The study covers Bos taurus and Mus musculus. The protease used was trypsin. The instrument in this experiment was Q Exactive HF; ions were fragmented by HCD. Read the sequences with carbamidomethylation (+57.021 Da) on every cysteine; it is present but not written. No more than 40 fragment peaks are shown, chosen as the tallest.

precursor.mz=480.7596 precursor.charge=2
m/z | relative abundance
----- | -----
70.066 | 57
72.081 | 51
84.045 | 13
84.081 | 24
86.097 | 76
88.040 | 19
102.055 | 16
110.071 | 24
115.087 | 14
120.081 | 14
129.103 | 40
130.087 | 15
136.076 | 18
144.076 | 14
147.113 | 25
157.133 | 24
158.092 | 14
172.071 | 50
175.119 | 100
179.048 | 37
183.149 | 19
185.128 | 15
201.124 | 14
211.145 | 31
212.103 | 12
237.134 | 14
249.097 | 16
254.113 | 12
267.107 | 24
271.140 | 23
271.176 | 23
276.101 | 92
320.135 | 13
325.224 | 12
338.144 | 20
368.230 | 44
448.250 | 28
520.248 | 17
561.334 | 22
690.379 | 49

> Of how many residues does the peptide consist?
It contains 9 residues.

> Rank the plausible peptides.
NGVELTATR (high, 99%)

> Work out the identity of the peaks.
- 175.119: y1 +R
- 448.250: y4 +TAT
- 561.334: y5 +L
- 690.379: y6 +E
- 172.071: b2 +NG
- 271.140: b3 +V
- 158.092: y1-NH3
- 254.113: b3-NH3
- 144.076: a2
- 72.081: immonium V
- 84.045: immonium E-H2O
- 86.097: immonium L/I
- 102.055: immonium E